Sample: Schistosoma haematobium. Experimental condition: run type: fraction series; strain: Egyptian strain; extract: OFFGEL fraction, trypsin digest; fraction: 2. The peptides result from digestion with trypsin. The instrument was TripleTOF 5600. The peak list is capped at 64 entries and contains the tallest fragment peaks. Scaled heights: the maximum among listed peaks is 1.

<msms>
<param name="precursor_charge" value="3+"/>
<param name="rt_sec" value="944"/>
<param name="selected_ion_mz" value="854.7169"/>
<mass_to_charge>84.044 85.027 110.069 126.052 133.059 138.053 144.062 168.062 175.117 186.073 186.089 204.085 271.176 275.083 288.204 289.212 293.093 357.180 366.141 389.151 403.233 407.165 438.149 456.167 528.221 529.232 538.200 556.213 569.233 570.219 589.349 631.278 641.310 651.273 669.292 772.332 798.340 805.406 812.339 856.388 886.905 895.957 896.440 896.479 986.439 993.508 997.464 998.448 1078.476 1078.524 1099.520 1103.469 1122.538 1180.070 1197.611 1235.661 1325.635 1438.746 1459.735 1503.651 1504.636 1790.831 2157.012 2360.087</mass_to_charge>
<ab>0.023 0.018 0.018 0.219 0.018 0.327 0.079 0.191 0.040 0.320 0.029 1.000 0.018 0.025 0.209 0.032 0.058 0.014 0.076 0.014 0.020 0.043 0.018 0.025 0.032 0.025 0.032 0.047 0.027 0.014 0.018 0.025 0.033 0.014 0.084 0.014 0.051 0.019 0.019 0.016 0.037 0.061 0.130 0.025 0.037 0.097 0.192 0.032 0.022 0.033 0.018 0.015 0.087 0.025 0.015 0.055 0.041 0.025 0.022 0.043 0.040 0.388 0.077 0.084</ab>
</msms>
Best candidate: TDDSHLESTSESVDIR + O-linked sugar of composition HexNAc3Hex1 (+771.291 Da) (site open) 90%
Measured neutral mass: 2561.129 Da
Labelled peaks: HexNAc (204.09); Y0 (1790.83); HexNAc fragment (138.05); HexNAc-H2O (186.07); y2 (288.20); Y1++ (997.46); HexNAc-2H2O (168.06); y9 (993.51); y10 (1122.54); b6 (669.29); HexNAc fragment (144.06); HexHexNAc (366.14); y11 (1235.66); b7 (798.34); b5 (556.21); b14 (1503.65); y1 (175.12); b14 13C (1504.64); b9 (986.44); a6 (641.31); b10-H2O++ (528.22); b5-H2O (538.20); y2 13C (289.21); Imm-E-H2O (84.04); y13 (1459.74); y3 (403.23); y7 (805.41); y5 (589.35); Imm-H (110.07); y2-NH3 (271.18); b6-H2O (651.27)